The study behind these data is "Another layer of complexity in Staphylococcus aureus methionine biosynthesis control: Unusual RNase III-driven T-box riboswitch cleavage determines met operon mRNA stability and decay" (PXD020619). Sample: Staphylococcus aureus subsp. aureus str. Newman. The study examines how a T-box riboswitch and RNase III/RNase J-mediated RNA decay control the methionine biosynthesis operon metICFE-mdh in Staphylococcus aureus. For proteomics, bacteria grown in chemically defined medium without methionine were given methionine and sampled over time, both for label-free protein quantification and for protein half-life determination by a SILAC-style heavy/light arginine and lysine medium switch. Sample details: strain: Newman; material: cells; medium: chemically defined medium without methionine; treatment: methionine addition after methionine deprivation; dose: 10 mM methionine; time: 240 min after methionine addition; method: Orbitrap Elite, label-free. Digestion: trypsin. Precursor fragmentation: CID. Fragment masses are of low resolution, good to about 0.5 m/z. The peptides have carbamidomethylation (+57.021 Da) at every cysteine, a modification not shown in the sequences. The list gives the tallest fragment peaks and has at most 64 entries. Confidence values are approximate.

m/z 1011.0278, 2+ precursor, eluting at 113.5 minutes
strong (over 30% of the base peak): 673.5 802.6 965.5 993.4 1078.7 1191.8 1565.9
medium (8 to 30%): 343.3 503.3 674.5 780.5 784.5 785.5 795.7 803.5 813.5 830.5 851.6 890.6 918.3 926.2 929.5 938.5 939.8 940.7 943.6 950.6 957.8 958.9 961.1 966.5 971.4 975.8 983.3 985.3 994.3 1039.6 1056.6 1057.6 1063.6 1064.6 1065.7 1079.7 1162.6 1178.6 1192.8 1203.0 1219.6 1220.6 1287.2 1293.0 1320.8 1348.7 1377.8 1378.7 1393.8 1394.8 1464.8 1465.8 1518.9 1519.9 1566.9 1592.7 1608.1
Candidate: LNDITSGEILYEGIDIQK (very strong, 99%)
Formula: C89H145N21O32 | Calculated monoisotopic mass: 2020.0365 Da | Precursor mass error: +2.3 ppm | Explained intensity: 60% | Bonds covered: 11 of 17 | Taxon: Staphylococcus aureus | Order not shown by the fragments: L1-D3, G13-I14, D15-K18
Annotation: 343.3 -> b3, 503.3 -> y4, 673.5 -> y6, 674.5 -> y6 M+1, 784.5 -> y7-H2O, 802.6 -> y7, 803.5 -> y7 M+1, 830.5 -> b8, 943.6 -> b9, 965.5 -> y8, 966.5 -> y8 M+1, 1039.6 -> b10-NH3, 1056.6 -> b10, 1078.7 -> y9, 1079.7 -> y9 M+1, 1191.8 -> y10, 1192.8 -> y10 M+1, 1219.6 -> b11, 1220.6 -> b11 M+1, 1320.8 -> y11, 1348.7 -> b12, 1377.8 -> y12, 1378.7 -> y12 M+1, 1464.8 -> y13, 1465.8 -> y13 M+1, 1518.9 -> b14, 1519.9 -> b14 M+1, 1565.9 -> y14, 1566.9 -> y14 M+1